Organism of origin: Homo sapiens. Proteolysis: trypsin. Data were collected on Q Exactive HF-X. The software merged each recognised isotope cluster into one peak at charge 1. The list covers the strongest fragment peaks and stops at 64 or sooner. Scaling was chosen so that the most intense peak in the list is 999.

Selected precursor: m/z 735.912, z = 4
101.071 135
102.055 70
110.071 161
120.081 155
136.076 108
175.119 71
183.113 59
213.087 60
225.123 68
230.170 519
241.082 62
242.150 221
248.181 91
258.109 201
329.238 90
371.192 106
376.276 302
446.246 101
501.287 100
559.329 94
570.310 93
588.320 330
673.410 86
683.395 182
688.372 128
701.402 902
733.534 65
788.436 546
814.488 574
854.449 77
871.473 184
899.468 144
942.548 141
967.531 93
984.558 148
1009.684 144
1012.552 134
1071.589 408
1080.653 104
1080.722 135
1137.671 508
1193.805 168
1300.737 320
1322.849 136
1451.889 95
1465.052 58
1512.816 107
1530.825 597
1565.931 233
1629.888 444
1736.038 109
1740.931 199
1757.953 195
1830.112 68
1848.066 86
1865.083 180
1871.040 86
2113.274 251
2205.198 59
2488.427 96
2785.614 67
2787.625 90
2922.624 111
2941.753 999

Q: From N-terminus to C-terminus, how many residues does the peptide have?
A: Number of residues: 19.

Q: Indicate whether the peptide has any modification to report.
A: Yes. Modification(s): a TMT 6/10/11-plex tag on the N-terminus, oxidation on M5, a TMT 6/10/11-plex tag on K18 and a TMT 6/10/11-plex tag on K19.

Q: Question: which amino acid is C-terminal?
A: K = lysine.

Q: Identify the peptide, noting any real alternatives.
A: (tmt)-TDLEM(ox)QIEGLNEELAYLK(tmt)K(tmt)
Reliability: 99%

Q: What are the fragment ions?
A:
imm Q 101.07
imm E 102.06
imm Y 136.08
cleaved tag 230.17
y(1) 376.28
b(2) 446.25
b(3) 559.33
b(4) 688.37
y(2) 733.53
b(6)-CH4SO 899.47
y(4) 1009.68
b(7)-CH4SO 1012.55
y(5) 1080.72
y(6) 1193.81
y(7) 1322.85
y(8) 1451.89
y(9) 1565.93
y(11) 1736.04
y(12)-NH3 1848.07
y(12) 1865.08

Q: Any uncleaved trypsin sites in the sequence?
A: The chain stayed uncut after K18, which makes 1.

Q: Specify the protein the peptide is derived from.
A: Keratin, type I cytoskeletal 15 (KRT15, P19012), residues 224 to 242.